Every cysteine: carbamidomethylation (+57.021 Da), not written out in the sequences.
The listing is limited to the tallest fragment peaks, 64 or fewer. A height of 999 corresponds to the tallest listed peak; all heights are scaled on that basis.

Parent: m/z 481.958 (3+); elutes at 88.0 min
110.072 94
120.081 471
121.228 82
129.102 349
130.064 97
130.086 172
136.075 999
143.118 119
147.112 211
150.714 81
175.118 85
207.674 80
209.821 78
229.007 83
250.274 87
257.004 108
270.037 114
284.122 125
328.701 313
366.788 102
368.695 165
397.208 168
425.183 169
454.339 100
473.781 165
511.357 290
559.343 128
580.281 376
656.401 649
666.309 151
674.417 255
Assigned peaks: 147.112 [y1 +K], 559.343 [y5], 656.401 [y6 +P], 328.701 [y6++], 454.339 [b4], 511.357 [b5 +G], 674.417 [b6 +Y], 129.102 [y1-H2O], 130.086 [y1-NH3], 284.122 [PGE internal], 397.208 [PGEL internal], 136.075 [imm(Y)]
Peptide: KLVIGYNPGELLK [near certain, 99%]
Mods: none; Cleavages seen: 6 of 12; From protein: Transcriptional regulator of stress (BATR1942_10700, A0ABM5LYW6); Position in protein: 102-114; Species: Bacillus atrophaeus; Neutral mass: 1442.852 Da

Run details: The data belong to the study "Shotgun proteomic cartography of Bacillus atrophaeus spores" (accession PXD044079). Derived from Bacillus atrophaeus ATCC 9372. Experimental condition: strain: ATCC 9372; material: spores; extract: SDS-PAGE single band, trypsin digest. Proteins were proteolysed with trypsin. Mass spectrometer used: Q Exactive HF.